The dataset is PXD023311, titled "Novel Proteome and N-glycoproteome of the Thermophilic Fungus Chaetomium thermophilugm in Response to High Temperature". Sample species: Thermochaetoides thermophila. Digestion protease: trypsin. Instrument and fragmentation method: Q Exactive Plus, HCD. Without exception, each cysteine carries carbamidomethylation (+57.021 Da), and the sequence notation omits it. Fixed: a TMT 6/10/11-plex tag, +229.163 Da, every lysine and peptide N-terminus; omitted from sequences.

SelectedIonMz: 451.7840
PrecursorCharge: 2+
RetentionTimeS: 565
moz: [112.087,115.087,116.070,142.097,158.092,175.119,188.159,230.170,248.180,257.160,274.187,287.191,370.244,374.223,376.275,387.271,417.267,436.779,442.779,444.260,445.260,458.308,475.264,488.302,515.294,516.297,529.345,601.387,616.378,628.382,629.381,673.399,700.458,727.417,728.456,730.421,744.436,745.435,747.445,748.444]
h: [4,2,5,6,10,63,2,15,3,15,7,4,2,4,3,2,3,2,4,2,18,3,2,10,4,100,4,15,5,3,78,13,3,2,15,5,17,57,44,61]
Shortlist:
  GSAAIVR: high, 99%
Precursor error: -1.5 ppm
Precursor neutral mass: 901.553 Da
Residues whose order the peaks leave open: none
Annotation: immonium R-NH3 (112.087), y1-NH3 (158.092), y1 (175.119), intact tag (230.170), y2-NH3 (257.160), y2 (274.187), b1 (287.191), y3-NH3 (370.244), b2 (374.223), y3 (387.271), a3 (417.267), prec-H2O^2+ (442.779), b3 (445.260), y4 (458.308), a4 (488.302), b4 (516.297), y5 (529.345), a5 (601.387), y6 (616.378), b5 (629.381), a6 (700.458), b6 (728.456)